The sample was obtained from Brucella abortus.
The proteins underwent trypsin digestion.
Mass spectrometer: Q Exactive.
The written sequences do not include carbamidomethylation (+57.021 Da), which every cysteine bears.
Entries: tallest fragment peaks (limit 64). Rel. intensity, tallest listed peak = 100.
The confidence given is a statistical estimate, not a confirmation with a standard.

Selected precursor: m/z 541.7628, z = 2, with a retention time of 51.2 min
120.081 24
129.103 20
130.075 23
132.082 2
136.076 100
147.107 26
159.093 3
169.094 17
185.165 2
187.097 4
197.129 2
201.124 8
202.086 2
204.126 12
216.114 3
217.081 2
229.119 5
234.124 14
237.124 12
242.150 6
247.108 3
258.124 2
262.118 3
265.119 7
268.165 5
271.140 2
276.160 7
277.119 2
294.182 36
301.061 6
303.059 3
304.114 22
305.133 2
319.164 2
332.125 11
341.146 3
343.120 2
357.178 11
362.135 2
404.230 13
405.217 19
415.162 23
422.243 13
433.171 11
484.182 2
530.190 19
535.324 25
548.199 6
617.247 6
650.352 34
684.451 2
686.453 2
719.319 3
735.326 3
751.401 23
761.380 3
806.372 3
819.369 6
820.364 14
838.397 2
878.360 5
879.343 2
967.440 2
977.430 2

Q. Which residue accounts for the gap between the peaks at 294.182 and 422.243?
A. Gap of 128.061 observed, consistent with residue mass 128.059 for glutamine (Q).

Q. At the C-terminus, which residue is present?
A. K = lysine.

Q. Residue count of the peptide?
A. Residue count: 9.

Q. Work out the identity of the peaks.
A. 294.182 (y(2)) | 422.243 (y(3)) | 535.324 (y(4)) | 268.165 (y(4)++) | 650.352 (y(5)) | 751.401 (y(6)) | 332.125 (b(3)) | 433.171 (b(4)) | 548.199 (b(5)) | 129.103 (y(1)-H2O) | 404.230 (y(3)-H2O) | 405.217 (y(3)-NH3) | 415.162 (b(4)-H2O) | 530.190 (b(5)-H2O) | 201.124 (int DI-CO) | 217.081 (int TD) | 229.119 (int DI) | 237.124 (int YT-CO) | 242.150 (int IQ) | 247.108 (int YT-H2O) | 265.119 (int YT) | 357.178 (int DIQ) | 120.081 (immonium F) | 136.076 (immonium Y)

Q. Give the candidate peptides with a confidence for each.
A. [Gln->pyro-Glu]-QGYTDIQFK
Chance of being right: 0.99

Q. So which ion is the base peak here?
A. m/z 136.076 is due to immonium Y, that is, the immonium ion of tyrosine.

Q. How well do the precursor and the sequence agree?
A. Error +2.8 ppm vs. calculated m/z 541.7613.

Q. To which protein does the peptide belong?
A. Vitamin B12-dependent ribonucleotide reductase (BruAb1_1048, Q57D87), residues 373 to 381.

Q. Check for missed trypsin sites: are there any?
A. Missed cleavages: none.